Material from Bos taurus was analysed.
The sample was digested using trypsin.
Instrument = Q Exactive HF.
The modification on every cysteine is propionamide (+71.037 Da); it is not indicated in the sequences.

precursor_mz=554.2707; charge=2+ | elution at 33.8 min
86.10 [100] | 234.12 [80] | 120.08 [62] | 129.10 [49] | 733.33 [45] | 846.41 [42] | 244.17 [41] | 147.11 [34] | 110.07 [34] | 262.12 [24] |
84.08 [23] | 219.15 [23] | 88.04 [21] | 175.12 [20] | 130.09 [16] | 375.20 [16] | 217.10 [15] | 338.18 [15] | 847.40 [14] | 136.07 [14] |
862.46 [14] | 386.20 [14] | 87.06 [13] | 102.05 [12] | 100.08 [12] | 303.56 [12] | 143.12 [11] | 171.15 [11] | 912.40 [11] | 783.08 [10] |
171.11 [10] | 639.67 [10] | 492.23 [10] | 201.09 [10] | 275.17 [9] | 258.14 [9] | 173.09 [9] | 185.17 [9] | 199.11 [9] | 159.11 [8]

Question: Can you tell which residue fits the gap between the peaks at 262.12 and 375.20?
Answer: The distance between the peaks is 113.08, which fits the residue mass of leucine or isoleucine (L/I), 113.08.

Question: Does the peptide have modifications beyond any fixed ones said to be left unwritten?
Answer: No.

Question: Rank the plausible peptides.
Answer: NFLAEEEQK
Conf.: probable, 95%
Could also be: none

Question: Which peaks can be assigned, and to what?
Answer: 84.08 [immonium K-NH3], 86.10 [immonium L/I], 87.06 [a1], 102.05 [immonium E], 120.08 [immonium F], 129.10 [y1-H2O], 130.09 [y1-NH3], 147.11 [y1], 173.09 [internal AE-CO], 201.09 [internal AE], 234.12 [a2], 258.14 [y2-NH3], 262.12 [b2], 275.17 [y2], 375.20 [b3], 386.20 [y3-H2O], 733.33 [y6], 846.41 [y7]

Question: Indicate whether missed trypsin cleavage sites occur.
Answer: No missed sites.

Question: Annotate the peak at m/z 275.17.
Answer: Ion y2 is the peak at m/z 275.17: the last 2 residues (QK), charge 1+.

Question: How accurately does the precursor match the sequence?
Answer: The calculated m/z is 554.2695, so the error is +2.2 ppm.

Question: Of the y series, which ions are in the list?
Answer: y1, y2, y6 and y7.